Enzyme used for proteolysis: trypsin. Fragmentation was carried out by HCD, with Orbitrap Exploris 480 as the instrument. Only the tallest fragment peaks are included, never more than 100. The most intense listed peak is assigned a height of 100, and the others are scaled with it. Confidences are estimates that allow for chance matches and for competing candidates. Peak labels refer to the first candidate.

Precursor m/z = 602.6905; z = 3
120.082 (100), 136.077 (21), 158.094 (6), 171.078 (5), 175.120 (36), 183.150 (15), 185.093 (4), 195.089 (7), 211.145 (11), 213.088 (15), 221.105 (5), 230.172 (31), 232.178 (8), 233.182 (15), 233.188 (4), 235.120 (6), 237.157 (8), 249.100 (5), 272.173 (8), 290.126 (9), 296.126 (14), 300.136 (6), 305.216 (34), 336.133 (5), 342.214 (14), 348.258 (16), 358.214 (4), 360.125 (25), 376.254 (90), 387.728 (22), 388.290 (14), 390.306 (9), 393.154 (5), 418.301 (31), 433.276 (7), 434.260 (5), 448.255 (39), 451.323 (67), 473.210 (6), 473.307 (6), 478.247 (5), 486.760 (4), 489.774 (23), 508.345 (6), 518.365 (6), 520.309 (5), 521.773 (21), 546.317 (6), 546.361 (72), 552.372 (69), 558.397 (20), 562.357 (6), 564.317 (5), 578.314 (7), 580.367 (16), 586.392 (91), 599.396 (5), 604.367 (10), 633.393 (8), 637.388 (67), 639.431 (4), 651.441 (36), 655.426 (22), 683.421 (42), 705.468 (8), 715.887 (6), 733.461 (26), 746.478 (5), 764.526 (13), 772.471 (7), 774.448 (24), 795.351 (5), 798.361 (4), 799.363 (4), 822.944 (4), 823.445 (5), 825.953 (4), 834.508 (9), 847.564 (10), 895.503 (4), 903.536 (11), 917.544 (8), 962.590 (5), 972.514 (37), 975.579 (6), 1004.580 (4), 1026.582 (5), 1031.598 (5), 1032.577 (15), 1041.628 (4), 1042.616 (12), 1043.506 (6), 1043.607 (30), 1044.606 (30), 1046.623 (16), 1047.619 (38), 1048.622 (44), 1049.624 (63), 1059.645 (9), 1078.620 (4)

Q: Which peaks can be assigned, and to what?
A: 546.361 b2, 552.372 y2, 451.323 y1, 683.421 b3, 448.255 b5²⁺, 651.441 y3, 305.216 intact tag, 418.301 b1, 360.125 internal-PDM(ox), 655.426 a3, 521.773 b6²⁺, 342.214 b3²⁺, 764.526 y4, 903.536 precursor²⁺, 847.564 y5-CH4SO, 1059.645 y7-CH4SO, 390.306 a1, 578.314 b7²⁺, 473.210 internal-PDM(ox)L, 518.365 a2, 1026.582 y6, 962.590 y6-CH4SO, 895.503 b5

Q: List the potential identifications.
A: (tmtpro)-LQHPDM(ox)LVTK(tmtpro) [99%]

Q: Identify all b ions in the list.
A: b1, b2, b3, b5, b6 and b7.

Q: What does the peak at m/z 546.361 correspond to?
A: The identity of the m/z 546.361 peak is b2: the first 2 residues (LQ), charge 1+.

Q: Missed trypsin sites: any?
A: No, none.